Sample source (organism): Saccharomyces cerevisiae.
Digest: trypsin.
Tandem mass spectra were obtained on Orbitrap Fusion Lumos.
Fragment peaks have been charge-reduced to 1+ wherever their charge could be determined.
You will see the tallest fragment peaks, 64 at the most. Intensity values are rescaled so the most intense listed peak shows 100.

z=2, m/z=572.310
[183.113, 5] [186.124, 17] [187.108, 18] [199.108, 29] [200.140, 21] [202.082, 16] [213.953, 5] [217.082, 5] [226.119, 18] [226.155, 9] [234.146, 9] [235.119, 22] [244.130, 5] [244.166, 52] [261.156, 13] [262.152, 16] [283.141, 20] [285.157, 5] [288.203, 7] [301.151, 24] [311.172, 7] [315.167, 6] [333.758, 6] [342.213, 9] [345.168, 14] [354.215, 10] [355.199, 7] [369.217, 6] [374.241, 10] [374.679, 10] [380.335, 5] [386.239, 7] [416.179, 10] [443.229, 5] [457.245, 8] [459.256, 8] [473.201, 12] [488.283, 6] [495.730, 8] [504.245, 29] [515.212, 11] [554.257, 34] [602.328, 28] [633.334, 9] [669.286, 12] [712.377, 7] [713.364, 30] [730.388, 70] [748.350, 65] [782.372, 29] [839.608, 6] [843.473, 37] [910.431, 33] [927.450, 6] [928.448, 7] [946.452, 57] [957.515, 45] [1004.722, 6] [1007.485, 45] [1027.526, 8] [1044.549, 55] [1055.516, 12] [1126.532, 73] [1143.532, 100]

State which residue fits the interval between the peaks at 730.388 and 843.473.
The step is 113.085; leucine or isoleucine (L/I) has residue mass 113.084 and matches it.

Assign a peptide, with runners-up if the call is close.
VSNIQNNLNK
How sure: 0.99

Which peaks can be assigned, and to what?
730.388: y6, 1044.549: y9, 957.515: y8, 843.473: y7, 713.364: y6-17, 602.328: y5, 301.151: b3, 283.141: b3-18, 187.108: b2, 261.156: y2, 374.241: y3, 1027.526: y9-17, 488.283: y4, 315.167: internal-SNI, 443.229: internal-SNIQ, 244.130: y2-17

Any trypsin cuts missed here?
Zero missed sites.

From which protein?
Halotolerance protein 9 (HAL9, Q12180), residues 231 to 240.